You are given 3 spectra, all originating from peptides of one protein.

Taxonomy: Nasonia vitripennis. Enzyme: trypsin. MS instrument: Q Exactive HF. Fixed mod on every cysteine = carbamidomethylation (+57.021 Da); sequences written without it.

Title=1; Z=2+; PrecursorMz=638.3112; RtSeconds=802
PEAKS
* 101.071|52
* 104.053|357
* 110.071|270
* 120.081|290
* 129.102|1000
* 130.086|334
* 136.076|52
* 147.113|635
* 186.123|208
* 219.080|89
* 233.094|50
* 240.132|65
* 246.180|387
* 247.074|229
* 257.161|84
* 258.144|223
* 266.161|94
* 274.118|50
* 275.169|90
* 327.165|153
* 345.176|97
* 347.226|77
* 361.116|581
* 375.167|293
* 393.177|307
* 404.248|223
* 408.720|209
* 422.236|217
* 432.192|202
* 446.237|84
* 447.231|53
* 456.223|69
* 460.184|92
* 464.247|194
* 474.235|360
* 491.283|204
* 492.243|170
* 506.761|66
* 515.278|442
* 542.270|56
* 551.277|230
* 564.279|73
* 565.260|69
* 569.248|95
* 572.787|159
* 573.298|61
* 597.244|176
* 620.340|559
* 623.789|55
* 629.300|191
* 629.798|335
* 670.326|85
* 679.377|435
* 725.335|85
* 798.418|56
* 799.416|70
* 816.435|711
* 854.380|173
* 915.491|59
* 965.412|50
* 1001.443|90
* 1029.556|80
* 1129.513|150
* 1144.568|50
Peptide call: MDNVHKEFQK (0.99)
Peaks accounted for:
m/z 101.071: Imm-Q
m/z 104.053: Imm-M
m/z 110.071: Imm-H
m/z 120.081: Imm-F
m/z 129.102: y1-18
m/z 130.086: y1-17
m/z 147.113: y1
m/z 219.080: a2
m/z 247.074: b2
m/z 257.161: y2-18
m/z 258.144: y2-17
m/z 266.161: int(HK)
m/z 275.169: y2
m/z 361.116: b3
m/z 408.720: y6^2
m/z 422.236: y3
m/z 432.192: a4
m/z 460.184: b4
m/z 506.761: y8-17^2
m/z 515.278: y8^2
m/z 542.270: int(HKEF)
m/z 551.277: y4
m/z 564.279: y9-17^2
m/z 565.260: b9^2
m/z 569.248: a5
m/z 572.787: y9^2
m/z 597.244: b5
m/z 629.300: p-18^2
m/z 629.798: p-17^2
m/z 679.377: y5
m/z 725.335: b6
m/z 798.418: y6-18
m/z 799.416: y6-17
m/z 816.435: y6
m/z 854.380: b7
m/z 915.491: y7
m/z 1001.443: b8
m/z 1029.556: y8
m/z 1129.513: b9
m/z 1144.568: y9

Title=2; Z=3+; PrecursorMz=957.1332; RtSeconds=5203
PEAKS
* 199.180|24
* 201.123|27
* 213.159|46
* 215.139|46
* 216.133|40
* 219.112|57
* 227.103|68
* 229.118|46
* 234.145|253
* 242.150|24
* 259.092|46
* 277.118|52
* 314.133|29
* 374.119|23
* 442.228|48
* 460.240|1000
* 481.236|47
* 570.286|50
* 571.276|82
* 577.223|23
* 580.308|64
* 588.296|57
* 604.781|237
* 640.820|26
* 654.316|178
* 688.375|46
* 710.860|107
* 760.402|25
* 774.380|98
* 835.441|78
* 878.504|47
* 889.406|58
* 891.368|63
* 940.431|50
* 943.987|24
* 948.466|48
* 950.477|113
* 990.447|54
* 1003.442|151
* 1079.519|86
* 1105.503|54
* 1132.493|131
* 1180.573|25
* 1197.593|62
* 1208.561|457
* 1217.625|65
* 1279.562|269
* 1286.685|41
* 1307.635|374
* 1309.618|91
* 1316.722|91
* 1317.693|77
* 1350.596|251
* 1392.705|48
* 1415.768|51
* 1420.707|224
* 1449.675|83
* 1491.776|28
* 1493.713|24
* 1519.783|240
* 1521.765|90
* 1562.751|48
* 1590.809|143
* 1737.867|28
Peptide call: AFVRDVFDEEVLVAFENDWQPESK (0.90)
Peaks accounted for:
m/z 201.123: int(EV-28)
m/z 213.159: int(VL)
m/z 216.133: y2-18
m/z 219.112: b2
m/z 227.103: int(PE)
m/z 229.118: int(EV)
m/z 234.145: y2
m/z 259.092: int(EE)
m/z 277.118: int(FE)
m/z 314.133: int(PES)
m/z 374.119: int(DEE)
m/z 442.228: y4-18
m/z 460.240: y4
m/z 570.286: y5-18
m/z 571.276: y5-17
m/z 588.296: y5
m/z 604.781: b10^2
m/z 654.316: b11^2
m/z 688.375: b6
m/z 710.860: b12^2
m/z 760.402: b13^2
m/z 774.380: y6
m/z 835.441: b7
m/z 889.406: y7
m/z 950.477: b8
m/z 1003.442: y8
m/z 1079.519: b9
m/z 1132.493: y9
m/z 1208.561: b10
m/z 1279.562: y10
m/z 1307.635: b11
m/z 1309.618: b22-18^2
m/z 1350.596: y11
m/z 1420.707: b12
m/z 1449.675: y12
m/z 1491.776: a13
m/z 1519.783: b13
m/z 1562.751: y13
m/z 1590.809: b14
m/z 1737.867: b15

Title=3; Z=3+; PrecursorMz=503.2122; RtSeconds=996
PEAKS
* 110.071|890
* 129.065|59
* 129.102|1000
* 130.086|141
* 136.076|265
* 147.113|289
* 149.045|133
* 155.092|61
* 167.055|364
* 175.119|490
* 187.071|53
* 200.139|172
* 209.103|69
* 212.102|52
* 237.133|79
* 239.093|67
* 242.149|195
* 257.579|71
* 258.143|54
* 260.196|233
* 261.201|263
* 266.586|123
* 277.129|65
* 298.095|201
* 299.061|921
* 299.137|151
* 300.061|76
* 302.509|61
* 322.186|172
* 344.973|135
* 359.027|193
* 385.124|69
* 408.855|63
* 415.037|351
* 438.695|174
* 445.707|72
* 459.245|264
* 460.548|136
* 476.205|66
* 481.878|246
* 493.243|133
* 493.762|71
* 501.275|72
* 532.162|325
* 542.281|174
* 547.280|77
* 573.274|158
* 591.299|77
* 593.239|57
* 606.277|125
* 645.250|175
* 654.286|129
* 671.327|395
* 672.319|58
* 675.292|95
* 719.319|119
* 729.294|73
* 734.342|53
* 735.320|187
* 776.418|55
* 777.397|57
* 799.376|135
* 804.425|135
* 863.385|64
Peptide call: HCSM(+15.99)LQEM(+15.99)HFR (0.99)
Peaks accounted for:
m/z 110.071: Imm-H
m/z 175.119: y1
m/z 257.579: b4-18^2
m/z 266.586: b4^2
m/z 298.095: b2
m/z 322.186: y2
m/z 385.124: b3
m/z 459.245: y3
m/z 481.878: p-64^3
m/z 532.162: b4
m/z 542.281: y4-64
m/z 606.277: y4
m/z 645.250: b5
m/z 671.327: y5-64
m/z 735.320: y5
m/z 863.385: y6

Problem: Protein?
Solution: Agenet-like domain-containing protein (100121281, A0A7M7HC41).

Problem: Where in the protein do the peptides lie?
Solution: AFVRDVFDEEVLVAFENDWQPESK (18-41), MDNVHKEFQK (143-152), HCSMLQEMHFR (180-190).

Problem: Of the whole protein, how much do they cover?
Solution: covered=45; length=642 residues; coverage=7%